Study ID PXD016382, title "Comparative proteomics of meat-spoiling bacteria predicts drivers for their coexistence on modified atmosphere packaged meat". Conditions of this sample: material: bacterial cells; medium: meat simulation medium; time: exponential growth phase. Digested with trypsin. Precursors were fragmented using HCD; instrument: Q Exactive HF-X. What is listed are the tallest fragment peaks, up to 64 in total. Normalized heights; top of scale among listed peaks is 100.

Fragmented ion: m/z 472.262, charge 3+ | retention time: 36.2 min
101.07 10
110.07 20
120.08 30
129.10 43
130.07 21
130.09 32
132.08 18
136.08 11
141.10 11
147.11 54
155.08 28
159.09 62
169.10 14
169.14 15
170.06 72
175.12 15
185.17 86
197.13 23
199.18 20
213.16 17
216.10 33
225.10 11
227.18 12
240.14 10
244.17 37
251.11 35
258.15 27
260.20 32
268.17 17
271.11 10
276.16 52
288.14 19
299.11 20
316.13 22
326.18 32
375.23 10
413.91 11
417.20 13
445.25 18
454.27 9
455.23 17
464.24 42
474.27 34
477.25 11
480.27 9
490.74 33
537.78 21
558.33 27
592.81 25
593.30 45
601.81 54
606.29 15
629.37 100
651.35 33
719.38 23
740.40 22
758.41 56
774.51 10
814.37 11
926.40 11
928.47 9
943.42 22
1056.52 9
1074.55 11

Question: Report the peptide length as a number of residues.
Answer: It contains 12 residues.

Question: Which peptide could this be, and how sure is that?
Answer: LVQDEIRGDEIK
Confidence in the match: 99%

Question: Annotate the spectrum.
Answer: 101.07 = imm Q | 129.10 = y1-H2O+ | 130.09 = y1-NH3+ | 147.11 = y1+ | 185.17 = a2+ | 213.16 = b2+ | 260.20 = y2+ | 480.27 = y8++ | 537.78 = y9++ | 592.81 = y10-H2O++ | 593.30 = y10-NH3++ | 601.81 = y10++ | 651.35 = y11++ | 1074.55 = y9+
Another precursor seems to contribute: WEALSNPK [z=2] - 244.17 = y2+ | 316.13 = b2+ | 445.25 = y4+ | 558.33 = y5+ | 629.37 = y6+ | 758.41 = y7+